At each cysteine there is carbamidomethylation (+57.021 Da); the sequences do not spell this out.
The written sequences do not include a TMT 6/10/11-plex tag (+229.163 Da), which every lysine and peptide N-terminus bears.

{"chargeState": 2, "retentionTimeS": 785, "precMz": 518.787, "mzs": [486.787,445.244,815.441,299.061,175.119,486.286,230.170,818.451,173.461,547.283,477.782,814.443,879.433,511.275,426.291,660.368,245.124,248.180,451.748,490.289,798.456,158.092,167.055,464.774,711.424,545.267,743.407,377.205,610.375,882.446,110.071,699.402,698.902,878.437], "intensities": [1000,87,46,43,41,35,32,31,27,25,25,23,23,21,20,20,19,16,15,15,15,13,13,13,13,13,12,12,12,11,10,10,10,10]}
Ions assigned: y1 at 175.119; y5 at 547.283; y6 at 660.368; b1 at 377.205; b2 at 490.289; y1-NH3 at 158.092; y2-NH3 at 245.124; b2-CH4SO at 426.291; b4-CH4SO at 610.375; b5-CH4SO at 711.424; b6-CH4SO at 798.456; p-CH4SO^2+ at 486.787; intact tag at 230.170
ID: M(ox)LPSTSR (prob. 90%)
Mods: oxidation on M1
Monoisotopic mass: 1035.5586 Da
Intensity explained: 71%
Backbone bonds with an ion: 3 of 6
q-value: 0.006
Taxon: Homo sapiens

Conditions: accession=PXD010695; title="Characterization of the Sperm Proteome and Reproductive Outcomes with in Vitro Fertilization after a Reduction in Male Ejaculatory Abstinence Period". This sample is of Homo sapiens origin. Peptides were generated by digestion with trypsin. Instrument = Orbitrap Fusion; fragmentation = HCD.